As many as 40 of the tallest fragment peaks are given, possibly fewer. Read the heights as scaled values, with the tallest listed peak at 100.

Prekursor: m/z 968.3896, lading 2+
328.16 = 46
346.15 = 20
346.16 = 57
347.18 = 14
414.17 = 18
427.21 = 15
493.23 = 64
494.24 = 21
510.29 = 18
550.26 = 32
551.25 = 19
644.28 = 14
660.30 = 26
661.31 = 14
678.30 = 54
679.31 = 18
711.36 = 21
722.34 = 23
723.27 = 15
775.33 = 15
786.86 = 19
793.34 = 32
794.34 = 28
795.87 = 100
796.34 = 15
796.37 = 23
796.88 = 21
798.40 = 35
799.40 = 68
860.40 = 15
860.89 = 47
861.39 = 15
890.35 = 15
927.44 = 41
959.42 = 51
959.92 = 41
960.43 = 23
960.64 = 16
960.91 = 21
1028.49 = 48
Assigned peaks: y4+ at 510.29, y6+ +NS at 711.36, y7+ +S at 798.40, y8+ +E at 927.44, y9+ +T at 1028.49, y13++ at 722.34, y14++ +F at 795.87, y15++ +E at 860.40, b3+ +DTE at 346.16, b4+ +F at 493.23, b5+ +G at 550.26, b6+ +Q at 678.30, b7+ +D at 793.34, b3-H2O+ at 328.16, b6-H2O+ at 660.30, b7-H2O+ at 775.33, b8-H2O+ at 890.35, precursor-H2O++ at 959.42, b4+ iso1 at 494.24, b6+ iso1 at 679.31
Rank 1: DTEFGQDDTESNSTFDK
P(correct): 99%
Modifications: none
Molecular formula: C79H114N20O37
Calculated mass: 1934.7654 Da
Precursor error: -0.4 ppm
Share of listed intensity explained: 61%
Bond coverage: 11 of 16
From protein: Ferric/cupric reductase transmembrane component 7 (FRE7, Q12333)
Location: 530-546
Protein's organism: Saccharomyces cerevisiae
Neutral mass: 1934.765 Da

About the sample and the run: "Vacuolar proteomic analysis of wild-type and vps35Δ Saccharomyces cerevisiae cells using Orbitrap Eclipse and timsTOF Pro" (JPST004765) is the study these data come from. The sample was prepared from Saccharomyces cerevisiae. Label-free proteomics of vacuoles isolated from wild-type and vps35Δ (retromer-deficient) Saccharomyces cerevisiae BY4741 cells harvested at stationary phase. The aim is to identify retromer cargoes that accumulate on vacuoles when retromer fails and that promote vacuolar membrane curvature linked to lipid droplet degradation. Recorded for this sample: strain: BY4741; material: isolated vacuoles; genotype: vps35 deletion; time: stationary phase. The protease here was trypsin. MS2 resolution: low (0.5 m/z tolerance).